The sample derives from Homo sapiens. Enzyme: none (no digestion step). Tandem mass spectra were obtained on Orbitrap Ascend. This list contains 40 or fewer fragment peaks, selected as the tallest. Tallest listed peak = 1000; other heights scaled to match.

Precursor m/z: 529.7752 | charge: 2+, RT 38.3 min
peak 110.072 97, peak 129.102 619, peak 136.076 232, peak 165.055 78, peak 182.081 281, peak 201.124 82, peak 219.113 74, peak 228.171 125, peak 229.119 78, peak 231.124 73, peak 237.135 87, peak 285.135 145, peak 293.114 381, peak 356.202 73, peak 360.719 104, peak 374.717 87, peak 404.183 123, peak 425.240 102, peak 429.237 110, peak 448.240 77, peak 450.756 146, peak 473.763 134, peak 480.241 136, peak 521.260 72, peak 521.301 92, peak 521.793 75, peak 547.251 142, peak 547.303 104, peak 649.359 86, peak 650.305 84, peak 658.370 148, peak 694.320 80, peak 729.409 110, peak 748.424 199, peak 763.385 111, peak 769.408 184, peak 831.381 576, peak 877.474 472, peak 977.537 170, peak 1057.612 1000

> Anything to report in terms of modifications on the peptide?
No, none.

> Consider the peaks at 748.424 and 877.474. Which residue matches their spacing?
Measured gap 129.050 versus residue mass 129.043: a match to glutamate (E).

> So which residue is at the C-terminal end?
Y, tyrosine.

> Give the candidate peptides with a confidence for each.
VKHFHVEY (almost certain)

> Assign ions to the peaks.
| m/z | ion |
|---|---|
| 182.081 | y1 |
| 547.251 | y4 |
| 694.320 | y5 |
| 831.381 | y6 |
| 480.241 | y7++ |
| 228.171 | b2 |
| 649.359 | b5 |
| 748.424 | b6 |
| 374.717 | b6++ |
| 877.474 | b7 |
| 293.114 | y2-H2O |
| 521.260 | prec-NH3++ |
| 201.124 | int. VE-CO |
| 229.119 | int. VE |
| 237.135 | int. HV |
| 285.135 | int. HF |
| 110.072 | Imm-H |
| 136.076 | Imm-Y |

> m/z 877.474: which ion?
m/z: 877.474 | Ion: b7 | Description: the first 7 residues (VKHFHVE), charge 1+

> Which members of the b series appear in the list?
b2, b5, b6 and b7.